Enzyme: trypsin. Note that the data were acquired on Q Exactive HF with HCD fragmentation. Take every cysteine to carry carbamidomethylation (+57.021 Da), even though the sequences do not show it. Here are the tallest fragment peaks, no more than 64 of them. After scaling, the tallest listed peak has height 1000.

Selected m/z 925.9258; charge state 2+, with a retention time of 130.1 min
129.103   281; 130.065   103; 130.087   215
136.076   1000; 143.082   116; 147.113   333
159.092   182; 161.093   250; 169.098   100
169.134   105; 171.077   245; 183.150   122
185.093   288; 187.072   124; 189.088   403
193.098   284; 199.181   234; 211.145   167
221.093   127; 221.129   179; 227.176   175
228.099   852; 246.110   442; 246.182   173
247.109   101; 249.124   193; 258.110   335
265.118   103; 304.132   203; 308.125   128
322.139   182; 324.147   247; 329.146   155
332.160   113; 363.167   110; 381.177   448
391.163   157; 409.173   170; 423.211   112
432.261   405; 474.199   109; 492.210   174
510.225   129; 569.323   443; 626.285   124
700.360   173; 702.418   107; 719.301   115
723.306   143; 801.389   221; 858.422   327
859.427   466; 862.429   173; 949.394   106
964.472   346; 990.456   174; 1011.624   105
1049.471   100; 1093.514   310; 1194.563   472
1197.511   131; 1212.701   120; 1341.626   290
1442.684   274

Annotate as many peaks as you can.
147.113: y1 | 246.182: y2 | 432.261: y3 | 569.323: y4 | 700.360: y5 | 964.472: y7 | 1093.514: y8 | 1194.563: y9 | 1341.626: y10 | 1442.684: y11 | 189.088: b2 | 246.110: b3 | 409.173: b4 | 510.225: b5 | 129.103: y1-H2O | 130.087: y1-NH3 | 171.077: b2-H2O | 228.099: b3-H2O | 391.163: b4-H2O | 492.210: b5-H2O | 161.093: a2 | 381.177: a4 | 193.098: int GY-CO | 221.093: int GY | 221.129: int TF-CO | 247.109: int YT-H2O | 249.124: int TF | 265.118: int YT | 304.132: int GYT-H2O | 308.125: int SGY | 322.139: int GYT | 324.147: int HW | 136.076: immonium Y | 159.092: immonium W

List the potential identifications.
* TSGYTFTEYTMHWVK | secure, 99%